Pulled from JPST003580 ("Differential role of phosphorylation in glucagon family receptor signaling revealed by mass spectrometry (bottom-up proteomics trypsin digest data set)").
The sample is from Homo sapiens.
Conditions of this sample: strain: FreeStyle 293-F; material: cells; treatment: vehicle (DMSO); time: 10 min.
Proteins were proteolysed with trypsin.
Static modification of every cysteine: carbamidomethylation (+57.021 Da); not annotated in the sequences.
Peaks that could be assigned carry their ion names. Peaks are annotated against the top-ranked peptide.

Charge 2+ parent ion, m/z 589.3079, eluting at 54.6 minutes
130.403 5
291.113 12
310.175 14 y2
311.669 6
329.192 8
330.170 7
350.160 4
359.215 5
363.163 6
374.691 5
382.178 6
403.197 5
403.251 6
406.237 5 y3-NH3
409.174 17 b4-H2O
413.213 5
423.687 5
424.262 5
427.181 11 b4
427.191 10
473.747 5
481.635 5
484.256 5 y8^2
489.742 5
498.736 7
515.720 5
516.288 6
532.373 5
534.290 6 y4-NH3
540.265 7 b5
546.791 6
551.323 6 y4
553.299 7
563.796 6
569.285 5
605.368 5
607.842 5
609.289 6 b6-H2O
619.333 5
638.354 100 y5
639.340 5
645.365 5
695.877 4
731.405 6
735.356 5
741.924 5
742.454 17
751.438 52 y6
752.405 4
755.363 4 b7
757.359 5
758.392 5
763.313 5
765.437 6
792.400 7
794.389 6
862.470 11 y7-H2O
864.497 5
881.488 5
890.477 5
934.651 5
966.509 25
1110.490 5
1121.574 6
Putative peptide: [-17.0265]-QVSELSQLYK - 99%
Modifications: cyclisation to pyroglutamate on the N-terminus; Molecular formula: C53H84N12O18; Monoisotopic mass: 1176.6027 Da; Share of listed intensity explained: 44%; Cleavages seen: 6 of 9; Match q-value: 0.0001; Observed mass: 1176.601 Da; Order not shown by the fragments: Q1-V2, S3-E4, Y9-K10